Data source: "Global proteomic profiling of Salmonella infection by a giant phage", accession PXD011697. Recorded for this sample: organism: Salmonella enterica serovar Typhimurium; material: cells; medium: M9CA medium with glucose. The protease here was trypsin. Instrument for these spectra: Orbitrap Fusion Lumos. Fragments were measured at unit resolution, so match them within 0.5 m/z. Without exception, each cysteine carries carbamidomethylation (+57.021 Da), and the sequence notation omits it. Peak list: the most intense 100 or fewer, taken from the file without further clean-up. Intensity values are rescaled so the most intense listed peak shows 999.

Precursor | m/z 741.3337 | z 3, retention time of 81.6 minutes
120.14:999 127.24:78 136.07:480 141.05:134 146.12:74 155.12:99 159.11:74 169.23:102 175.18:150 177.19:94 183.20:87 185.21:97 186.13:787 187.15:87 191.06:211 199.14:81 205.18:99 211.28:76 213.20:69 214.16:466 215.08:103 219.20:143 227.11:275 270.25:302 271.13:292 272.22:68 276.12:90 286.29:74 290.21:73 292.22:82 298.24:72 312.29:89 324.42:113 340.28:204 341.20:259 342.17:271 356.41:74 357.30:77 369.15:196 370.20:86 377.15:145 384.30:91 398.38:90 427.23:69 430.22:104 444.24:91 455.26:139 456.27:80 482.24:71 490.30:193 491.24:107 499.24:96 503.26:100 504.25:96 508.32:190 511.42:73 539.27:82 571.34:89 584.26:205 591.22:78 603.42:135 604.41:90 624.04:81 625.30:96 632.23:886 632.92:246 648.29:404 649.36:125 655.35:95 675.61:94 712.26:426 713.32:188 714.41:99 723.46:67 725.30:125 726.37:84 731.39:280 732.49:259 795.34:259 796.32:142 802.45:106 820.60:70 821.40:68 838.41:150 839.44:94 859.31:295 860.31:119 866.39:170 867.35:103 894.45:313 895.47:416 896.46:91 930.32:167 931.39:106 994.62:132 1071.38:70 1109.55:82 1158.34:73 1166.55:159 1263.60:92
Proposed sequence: NVGIDPEIYSGFAFGM[+15.9949]GM[+15.9949]ER (prob. 0.99)
PTMs: oxidation on M16 and oxidation on M18 | Molecular formula: C97H144N24O32S2 | Theoretical neutral mass: 2220.9820 Da | Matched intensity: 32% | Cleavages seen: 12 of 19 | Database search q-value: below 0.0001 | Order not shown by the fragments: N1-V2, G3-I4, P6-E7, Y9-G11, G17-E19
Fragment ions:
- 120.14: Imm-F
- 136.07: Imm-Y
- 175.18: y1
- 186.13: a2
- 214.16: b2
- 286.29: y2-H2O
- 384.30: b4
- 430.22: y7 2+
- 482.24: b5-NH3
- 499.24: b5
- 508.32: y4
- 539.27: y9 2+
- 655.35: y5
- 712.26: y6
- 713.32: y6 isotope
- 725.30: b7
- 838.41: b8
- 839.44: b8 isotope
- 859.31: y7
- 860.31: y7 isotope
- 930.32: y8
- 931.39: y8 isotope